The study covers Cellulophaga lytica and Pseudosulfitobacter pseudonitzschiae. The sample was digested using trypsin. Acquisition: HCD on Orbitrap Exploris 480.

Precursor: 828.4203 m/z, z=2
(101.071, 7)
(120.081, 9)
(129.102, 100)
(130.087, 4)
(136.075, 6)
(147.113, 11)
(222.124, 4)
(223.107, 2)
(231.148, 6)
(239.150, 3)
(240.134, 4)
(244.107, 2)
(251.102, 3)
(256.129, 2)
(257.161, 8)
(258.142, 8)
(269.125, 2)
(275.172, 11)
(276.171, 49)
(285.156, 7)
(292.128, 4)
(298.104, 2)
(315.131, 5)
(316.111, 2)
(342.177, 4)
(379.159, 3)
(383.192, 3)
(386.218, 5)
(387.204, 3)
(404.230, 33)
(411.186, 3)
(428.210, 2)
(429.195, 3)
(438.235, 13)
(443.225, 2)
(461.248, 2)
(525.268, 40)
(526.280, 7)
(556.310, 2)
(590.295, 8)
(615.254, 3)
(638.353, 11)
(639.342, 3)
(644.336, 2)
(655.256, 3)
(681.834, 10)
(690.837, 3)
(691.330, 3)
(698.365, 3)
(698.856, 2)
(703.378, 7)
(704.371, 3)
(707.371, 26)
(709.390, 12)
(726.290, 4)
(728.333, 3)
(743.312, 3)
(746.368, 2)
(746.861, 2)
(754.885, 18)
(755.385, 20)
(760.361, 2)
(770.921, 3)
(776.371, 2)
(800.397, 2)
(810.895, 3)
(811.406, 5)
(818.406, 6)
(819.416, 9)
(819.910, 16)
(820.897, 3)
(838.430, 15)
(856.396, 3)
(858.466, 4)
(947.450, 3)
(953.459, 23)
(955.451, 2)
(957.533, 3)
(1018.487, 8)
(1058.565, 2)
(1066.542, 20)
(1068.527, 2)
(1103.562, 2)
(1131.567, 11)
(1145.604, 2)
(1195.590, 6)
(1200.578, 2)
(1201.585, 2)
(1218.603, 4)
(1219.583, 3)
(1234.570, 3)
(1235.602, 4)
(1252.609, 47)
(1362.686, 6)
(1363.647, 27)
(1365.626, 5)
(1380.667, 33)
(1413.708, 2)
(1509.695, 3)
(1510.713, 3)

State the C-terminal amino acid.
K (lysine).

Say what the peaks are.
101.071 = imm(Q); 120.081 = imm(F); 129.102 = y1-H2O; 130.087 = y1-NH3; 136.075 = imm(Y); 147.113 = y1; 223.107 = internal-SY-CO; 251.102 = internal-SY; 257.161 = y2-H2O; 275.172 = y2; 276.171 = b2; 292.128 = internal-YQ; 315.131 = internal-QGE; 379.159 = internal-SYQ; 386.218 = b3-H2O; 387.204 = b3-NH3; 404.230 = b3; 438.235 = y3; 443.225 = internal-KQGE; 461.248 = b4; 525.268 = y4; 590.295 = b5; 638.353 = y5; 681.834 = y12-H2O^2; 690.837 = y12^2; 691.330 = b12^2; 703.378 = b6; 709.390 = y6; 746.368 = b13-H2O^2; 754.885 = y13^2; 755.385 = y13^2 iso1; 800.397 = b7-H2O; 818.406 = b7; 819.416 = parent-H2O^2; 819.910 = parent-NH3^2; 838.430 = y7; 947.450 = b8; 953.459 = y8; 1018.487 = b9; 1066.542 = y9; 1131.567 = b10; 1195.590 = y10; 1201.585 = b11-NH3; 1218.603 = b11; 1252.609 = y11; 1363.647 = b12-H2O; 1380.667 = y12

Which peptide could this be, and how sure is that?
FKQGEIDEAISYQK (confidence 0.99)

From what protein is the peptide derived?
Redoxin domain protein (Celly_2267, F0RG96, Cellulophaga lytica), residues 383 to 396.

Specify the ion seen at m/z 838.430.
It is y7 at m/z 838.430: the last 7 residues (EAISYQK), charge 1+.